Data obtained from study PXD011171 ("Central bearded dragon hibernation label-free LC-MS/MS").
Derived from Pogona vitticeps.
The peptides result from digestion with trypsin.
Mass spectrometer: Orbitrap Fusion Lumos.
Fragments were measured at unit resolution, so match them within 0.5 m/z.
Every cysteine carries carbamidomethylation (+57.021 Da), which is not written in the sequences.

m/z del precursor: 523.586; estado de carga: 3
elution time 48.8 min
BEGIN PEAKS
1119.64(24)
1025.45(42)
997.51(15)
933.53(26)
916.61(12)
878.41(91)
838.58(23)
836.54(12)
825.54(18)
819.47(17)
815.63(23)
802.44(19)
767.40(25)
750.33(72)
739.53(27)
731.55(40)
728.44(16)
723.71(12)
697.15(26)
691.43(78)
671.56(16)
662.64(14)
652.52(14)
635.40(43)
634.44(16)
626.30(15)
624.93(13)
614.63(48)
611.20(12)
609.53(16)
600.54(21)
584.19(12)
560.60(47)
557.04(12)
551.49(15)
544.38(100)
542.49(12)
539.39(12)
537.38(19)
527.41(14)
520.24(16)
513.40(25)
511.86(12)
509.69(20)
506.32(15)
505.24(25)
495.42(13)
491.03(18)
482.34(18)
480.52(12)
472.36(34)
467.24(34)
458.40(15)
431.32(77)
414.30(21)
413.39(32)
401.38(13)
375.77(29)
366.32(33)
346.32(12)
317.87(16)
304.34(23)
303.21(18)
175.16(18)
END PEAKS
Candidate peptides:
1. AREDYDQFLQQR - very strong
PTMs: none | Chemical formula: C67H101N21O23 | Matched intensity: 43% | Bond coverage: 9 of 11 | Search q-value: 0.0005 | Source protein: Prickle-like protein 2 isoform X1 (PRICKLE2, A0A6J0UNF3) | Location: 771-782 | Taxon: Pogona vitticeps | Order taken from the database: A1-R2, E3-D4
Annotated peaks:
m/z 175.16: y1
m/z 303.21: y2
m/z 346.32: y5++
m/z 375.77: b6++
m/z 431.32: y3
m/z 472.36: b4
m/z 513.40: b8++
m/z 544.38: y4
m/z 624.93: b10-H2O++
m/z 635.40: b5
m/z 671.56: y10++
m/z 691.43: y5
m/z 750.33: b6
m/z 802.44: y6-NH3
m/z 819.47: y6
m/z 878.41: b7
m/z 1025.45: b8